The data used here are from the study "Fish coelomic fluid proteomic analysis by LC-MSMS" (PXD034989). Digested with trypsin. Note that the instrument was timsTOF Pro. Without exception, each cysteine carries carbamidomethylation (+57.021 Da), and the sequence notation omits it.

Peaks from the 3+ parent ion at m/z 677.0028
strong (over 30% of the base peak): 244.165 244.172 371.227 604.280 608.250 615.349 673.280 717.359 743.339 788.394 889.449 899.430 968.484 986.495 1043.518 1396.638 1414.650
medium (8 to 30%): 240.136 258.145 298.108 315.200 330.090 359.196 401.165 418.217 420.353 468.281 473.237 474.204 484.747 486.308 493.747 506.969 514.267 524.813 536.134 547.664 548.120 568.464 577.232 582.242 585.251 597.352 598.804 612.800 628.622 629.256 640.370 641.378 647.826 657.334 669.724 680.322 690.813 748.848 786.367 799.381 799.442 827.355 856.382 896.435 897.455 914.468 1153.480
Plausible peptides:
#1 EKLPFPSDEPTALMNDPK, probability 99%
Modifications: none; Chemical formula: C90H141N21O30S; Theoretical neutral mass: 2027.9874 Da; Matched intensity: 62%; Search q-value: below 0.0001; Order not fixed by the main ion series: E1-K2, P6-S7, P17-K18
What each peak is:
  240.136 b2-H2O
  244.165 y2
  258.145 b2
  359.196 y3
  371.227 b3
  468.281 b4
  473.237 y4
  474.204 int(LMND)
  484.747 y9-H2O(2+)
  486.308 int(KLPF)
  493.747 y9(2+)
  514.267 int(PTALM)
  604.280 y5
  612.800 b11-NH3(2+)
  615.349 b5
  647.826 b12-H2O(2+)
  673.280 int(PFPSDE)
  717.359 y6
  788.394 y7
  799.442 b7
  889.449 y8
  896.435 b8-H2O
  914.468 b8
  968.484 y9-H2O
  986.495 y9
  1043.518 b9
  1396.638 y13-H2O
  1414.650 y13